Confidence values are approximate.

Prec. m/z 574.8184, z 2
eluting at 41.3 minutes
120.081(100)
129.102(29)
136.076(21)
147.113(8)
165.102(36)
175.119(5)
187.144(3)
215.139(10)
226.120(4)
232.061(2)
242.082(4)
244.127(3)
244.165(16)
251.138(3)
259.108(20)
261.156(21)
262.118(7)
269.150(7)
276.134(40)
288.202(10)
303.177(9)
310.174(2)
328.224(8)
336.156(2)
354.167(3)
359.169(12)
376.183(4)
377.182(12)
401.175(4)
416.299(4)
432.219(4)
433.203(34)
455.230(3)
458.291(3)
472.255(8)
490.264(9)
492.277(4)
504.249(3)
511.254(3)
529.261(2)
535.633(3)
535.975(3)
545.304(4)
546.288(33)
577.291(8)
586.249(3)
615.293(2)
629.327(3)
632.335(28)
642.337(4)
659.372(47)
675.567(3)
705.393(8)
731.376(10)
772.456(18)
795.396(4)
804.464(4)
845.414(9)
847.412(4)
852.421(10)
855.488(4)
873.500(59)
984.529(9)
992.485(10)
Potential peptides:
#1 FQTIIIGDNK	99%
Formula: C52H85N13O16
Mass error: -1.3 ppm
Share of listed intensity explained: 63%
Cleavages seen: 8 of 9
From protein: Histone PARylation factor 1 (HPF1, Q9NWY4)
Location: 115-124
Precursor neutral mass: 1147.622 Da
Explained peaks: F immonium at 120.081 | y1-H2O at 129.102 | y1 at 147.113 | internal TI-CO at 187.144 | internal TI at 215.139 | y2-NH3 at 244.127 | b2-NH3 at 259.108 | y2 at 261.156 | b2 at 276.134 | internal TII at 328.224 | b3-H2O at 359.169 | y3 at 376.183 | b3 at 377.182 | y4 at 433.203 | b4-H2O at 472.255 | b4 at 490.264 | y9-H2O 2+ at 492.277 | y5-NH3 at 529.261 | y5 at 546.288 | y6 at 659.372 | y7 at 772.456 | y8-H2O at 855.488 | y8 at 873.500

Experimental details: The origin of the sample is Homo sapiens. Fragmented using HCD.